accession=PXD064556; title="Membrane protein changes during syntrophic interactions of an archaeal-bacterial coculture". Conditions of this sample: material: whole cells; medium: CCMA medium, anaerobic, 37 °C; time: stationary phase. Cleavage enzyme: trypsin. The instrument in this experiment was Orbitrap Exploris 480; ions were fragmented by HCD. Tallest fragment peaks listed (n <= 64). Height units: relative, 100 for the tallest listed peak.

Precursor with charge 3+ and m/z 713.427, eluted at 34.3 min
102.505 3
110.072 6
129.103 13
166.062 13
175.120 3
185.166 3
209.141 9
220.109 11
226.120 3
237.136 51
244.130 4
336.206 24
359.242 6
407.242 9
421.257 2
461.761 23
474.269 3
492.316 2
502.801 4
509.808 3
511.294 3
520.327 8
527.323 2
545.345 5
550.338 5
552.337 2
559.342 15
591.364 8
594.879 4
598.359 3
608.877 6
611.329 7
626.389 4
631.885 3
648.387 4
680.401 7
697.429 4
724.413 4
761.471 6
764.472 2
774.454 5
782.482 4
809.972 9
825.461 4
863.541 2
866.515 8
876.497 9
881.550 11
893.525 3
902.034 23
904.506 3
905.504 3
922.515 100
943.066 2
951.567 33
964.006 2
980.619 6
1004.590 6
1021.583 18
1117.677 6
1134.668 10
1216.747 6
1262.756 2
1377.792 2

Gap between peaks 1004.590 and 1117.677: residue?
Subtraction gives 113.087, which matches the residue mass of leucine or isoleucine (L/I) (113.084).

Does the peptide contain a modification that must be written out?
No, there is none to report.

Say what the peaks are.
y1 +R 175.120
y3 +AL 359.242
y4 +D 474.269
y5 +H 611.329
y6 +L 724.413
y7 +T 825.461
y8 +P 922.515
y8 2+ 461.761
y9 +V 1021.583
y9 2+ 511.294
y10 +L 1134.668
y11 +K 1262.756
y11 2+ 631.885
y12 +D 1377.792
y14 2+ +GL 774.454
y15 2+ +A 809.972
y16 2+ +L 866.515
y17 2+ +A 902.034
y18 2+ +V 951.567
y19 3+ +H 680.401
b2 +VH 237.136
b3 +V 336.206
b4 +A 407.242
b5 +L 520.327
b6 +A 591.364
b7 +G 648.387
b8 +L 761.471
b9 +D 876.497
b10 +K 1004.590
b10 2+ 502.801
b11 +L 1117.677
b11 2+ 559.342
b12 +V 1216.747
b12 2+ 608.877
b15 2+ +PTL 764.472
y8-H2O 904.506
y17-NH3 2+ 893.525
b11-H2O 2+ 550.338
a2 209.141
internal DK 244.130
internal HVAL 421.257
imm H 110.072

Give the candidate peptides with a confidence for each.
VHVALAGLDKLVPTLHDALR
Assignment confidence: confident